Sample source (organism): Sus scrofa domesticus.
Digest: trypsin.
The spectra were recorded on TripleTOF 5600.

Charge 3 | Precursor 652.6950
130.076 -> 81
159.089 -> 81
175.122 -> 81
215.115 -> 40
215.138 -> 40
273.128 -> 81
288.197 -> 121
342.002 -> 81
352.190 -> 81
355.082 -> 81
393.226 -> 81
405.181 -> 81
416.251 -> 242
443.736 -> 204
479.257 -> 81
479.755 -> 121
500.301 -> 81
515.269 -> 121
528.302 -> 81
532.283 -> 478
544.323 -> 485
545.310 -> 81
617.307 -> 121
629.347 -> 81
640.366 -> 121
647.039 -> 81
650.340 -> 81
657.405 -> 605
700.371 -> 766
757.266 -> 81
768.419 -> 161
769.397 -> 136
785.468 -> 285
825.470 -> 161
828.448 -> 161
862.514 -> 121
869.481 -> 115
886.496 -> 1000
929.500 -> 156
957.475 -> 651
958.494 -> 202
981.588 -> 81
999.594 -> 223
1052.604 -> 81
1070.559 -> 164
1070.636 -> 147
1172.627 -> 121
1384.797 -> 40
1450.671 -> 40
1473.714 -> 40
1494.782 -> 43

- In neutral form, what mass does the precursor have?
  Evaluating 3 × (m/z − 1.00728) gives 1955.063 Da.

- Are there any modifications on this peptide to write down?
  Nope.

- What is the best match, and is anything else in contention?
    RFLDPAWALTQLQQLR (confidence 90%)

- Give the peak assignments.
  y7 886.496
b6 700.371
y5 657.405
y4 544.323
b4 532.283
y6 785.468
y8 999.594
b7(2+) 443.736
b9 1070.559
y9 1070.636
b4-NH3 515.269
y5-NH3 640.366
y7-NH3 869.481
imm(W) 159.089
b8(2+) 479.257
y8(2+) 500.301
b5 629.347
b11(2+) 650.340
y8-H2O 981.588
y9-H2O 1052.604
internal LT 215.138

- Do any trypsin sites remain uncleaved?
  Cleavage was missed after R1, for a total of 1.

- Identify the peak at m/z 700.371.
  Ion b6 is the peak at m/z 700.371: the first 6 residues (RFLDPA), charge 1+.